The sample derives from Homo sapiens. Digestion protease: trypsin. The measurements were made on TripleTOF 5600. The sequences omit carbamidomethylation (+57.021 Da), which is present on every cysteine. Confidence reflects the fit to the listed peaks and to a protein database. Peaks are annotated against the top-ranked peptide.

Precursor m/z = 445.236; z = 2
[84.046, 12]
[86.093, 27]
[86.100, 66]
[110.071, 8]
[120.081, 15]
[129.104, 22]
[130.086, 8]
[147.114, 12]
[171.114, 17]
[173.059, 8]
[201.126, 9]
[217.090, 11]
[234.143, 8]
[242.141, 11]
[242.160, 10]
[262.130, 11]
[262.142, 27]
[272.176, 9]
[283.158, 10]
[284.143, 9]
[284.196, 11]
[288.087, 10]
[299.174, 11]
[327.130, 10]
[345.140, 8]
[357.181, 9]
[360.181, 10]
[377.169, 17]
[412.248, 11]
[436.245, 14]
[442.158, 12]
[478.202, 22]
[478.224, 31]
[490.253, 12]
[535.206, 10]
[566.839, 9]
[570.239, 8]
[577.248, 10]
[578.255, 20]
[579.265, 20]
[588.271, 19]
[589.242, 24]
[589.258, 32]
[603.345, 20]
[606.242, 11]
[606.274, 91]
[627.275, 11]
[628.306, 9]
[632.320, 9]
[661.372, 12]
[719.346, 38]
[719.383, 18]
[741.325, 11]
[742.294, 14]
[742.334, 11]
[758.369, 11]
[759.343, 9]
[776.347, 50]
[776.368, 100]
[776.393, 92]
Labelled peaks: y1 +K at 147.114; y2 +D at 262.142; y3 +D at 377.169; y4 +T at 478.224; y5 +Q at 606.274; y6 +I at 719.346; y6(2+) at 360.181; y7 +G at 776.368; b2 +LG at 171.114; b3 +I at 284.196; b4 +Q at 412.248; y1-H2O at 129.104; y1-NH3 at 130.086; y5-H2O at 588.271; y5-NH3 at 589.242; y7-H2O at 758.369; y7-NH3 at 759.343; internal-GIQ at 299.174; internal-QTD-H2O at 327.130; internal-QTD at 345.140; immonium Q-NH3 at 84.046
Interpretation: LGIQTDDK - secure, 99%
Modified residues: none; Chemical formula: C37H64N10O15; Share of listed intensity explained: 43%; Backbone bonds with an ion: 7 of 7; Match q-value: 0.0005; Organism: Homo sapiens; Order taken from the database: none